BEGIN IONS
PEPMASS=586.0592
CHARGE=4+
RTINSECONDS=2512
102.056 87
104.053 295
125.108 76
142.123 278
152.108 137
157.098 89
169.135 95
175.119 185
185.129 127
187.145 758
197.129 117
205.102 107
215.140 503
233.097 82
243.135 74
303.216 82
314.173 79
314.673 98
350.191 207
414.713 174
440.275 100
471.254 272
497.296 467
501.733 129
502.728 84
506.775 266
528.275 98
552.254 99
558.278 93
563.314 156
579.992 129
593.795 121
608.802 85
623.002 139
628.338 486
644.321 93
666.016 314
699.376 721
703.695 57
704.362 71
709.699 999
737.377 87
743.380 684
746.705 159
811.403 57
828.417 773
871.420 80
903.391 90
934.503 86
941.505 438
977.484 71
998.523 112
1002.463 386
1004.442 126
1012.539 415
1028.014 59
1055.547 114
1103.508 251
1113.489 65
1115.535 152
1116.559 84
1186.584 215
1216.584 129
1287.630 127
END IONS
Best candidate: unidentified

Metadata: The sample under study is from Desulfofundulus sp. TPOSR. Sample conditions: strain: TPOSR (DSM 110707); genome: GCF_011393055.1; material: cells; treatment: lactate (20 mM) as electron donor; time: mid-exponential phase. The enzyme used for digestion was trypsin. Peptides were fragmented with HCD and the spectra were recorded on Orbitrap Exploris 480.